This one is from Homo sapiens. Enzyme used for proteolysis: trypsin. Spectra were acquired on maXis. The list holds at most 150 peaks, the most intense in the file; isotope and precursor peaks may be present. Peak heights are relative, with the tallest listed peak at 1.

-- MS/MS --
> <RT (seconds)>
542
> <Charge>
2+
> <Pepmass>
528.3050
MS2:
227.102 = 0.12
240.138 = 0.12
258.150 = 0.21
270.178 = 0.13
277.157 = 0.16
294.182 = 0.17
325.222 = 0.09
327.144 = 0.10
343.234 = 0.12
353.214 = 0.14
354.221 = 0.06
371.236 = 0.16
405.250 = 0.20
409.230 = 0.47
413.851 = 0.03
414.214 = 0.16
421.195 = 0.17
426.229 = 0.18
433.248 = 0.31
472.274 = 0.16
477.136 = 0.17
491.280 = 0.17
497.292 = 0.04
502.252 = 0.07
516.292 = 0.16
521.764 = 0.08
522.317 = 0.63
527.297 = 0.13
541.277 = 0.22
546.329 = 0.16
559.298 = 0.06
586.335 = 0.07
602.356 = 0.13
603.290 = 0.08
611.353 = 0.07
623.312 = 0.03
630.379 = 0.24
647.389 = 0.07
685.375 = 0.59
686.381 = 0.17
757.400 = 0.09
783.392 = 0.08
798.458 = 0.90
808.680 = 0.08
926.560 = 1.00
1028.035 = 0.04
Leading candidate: EKIYIHPR
Estimated probability: 0.98
Calculated mass: 1054.5924 Da
Explained intensity: 62%
Cleavages seen: 5 of 7
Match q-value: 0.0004
Measured neutral mass: 1054.595 Da
Order not shown by the fragments: H6-R8
Assignments:
  409.23 y3+
  522.32 y4+
  685.38 y5+
  798.46 y6+
  926.56 y7+
  258.15 b2+
  371.24 b3+
  647.39 b5+
  240.14 b2-H2O+
  353.21 b3-H2O+
  516.29 b4-H2O+
  343.23 a3+
  277.16 internal IY
  405.25 internal KIY
  414.21 internal YIH
  527.30 internal IYIH
  354.22 b3-H2O+ isotope
  686.38 y5+ isotope